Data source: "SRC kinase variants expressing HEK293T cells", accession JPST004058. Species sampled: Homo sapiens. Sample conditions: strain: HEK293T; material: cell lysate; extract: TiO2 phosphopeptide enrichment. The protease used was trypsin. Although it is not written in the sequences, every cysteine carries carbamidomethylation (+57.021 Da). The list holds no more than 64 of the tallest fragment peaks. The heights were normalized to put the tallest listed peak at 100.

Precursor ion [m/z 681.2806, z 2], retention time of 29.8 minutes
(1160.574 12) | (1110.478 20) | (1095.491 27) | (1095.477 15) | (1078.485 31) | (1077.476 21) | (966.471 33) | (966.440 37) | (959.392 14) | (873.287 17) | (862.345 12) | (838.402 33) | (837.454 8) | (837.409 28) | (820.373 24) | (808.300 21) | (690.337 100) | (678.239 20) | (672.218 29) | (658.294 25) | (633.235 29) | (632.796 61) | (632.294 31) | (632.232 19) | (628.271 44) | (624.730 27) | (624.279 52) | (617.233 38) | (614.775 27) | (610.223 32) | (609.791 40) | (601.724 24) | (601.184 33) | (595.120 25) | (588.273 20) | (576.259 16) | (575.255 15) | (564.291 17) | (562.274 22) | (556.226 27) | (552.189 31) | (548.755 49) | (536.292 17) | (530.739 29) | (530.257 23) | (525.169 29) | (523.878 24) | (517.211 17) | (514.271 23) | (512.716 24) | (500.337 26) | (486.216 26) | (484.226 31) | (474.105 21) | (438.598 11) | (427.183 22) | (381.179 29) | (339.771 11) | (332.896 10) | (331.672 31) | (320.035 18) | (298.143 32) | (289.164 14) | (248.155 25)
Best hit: S(+79.97)VEEFQCLNR (confidence 0.99)
PTMs: phosphorylation on S1
Elemental formula: C53H85N16O22PS
Calculated mass: 1360.5483 Da
Mass error: -1.2 ppm
Bonds covered: 6 of 9
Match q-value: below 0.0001
Measured neutral mass: 1360.547 Da
Assigned peaks: 289.164 y2; 298.143 b3-H3PO4; 427.183 b4-H3PO4; 525.169 b4; 562.274 y4; 632.294 precursor-H3PO4^2; 672.218 b5; 690.337 y5; 820.373 y6-NH3; 837.409 y6; 862.345 b7-H3PO4; 966.440 y7; 1077.476 y8-H2O; 1095.491 y8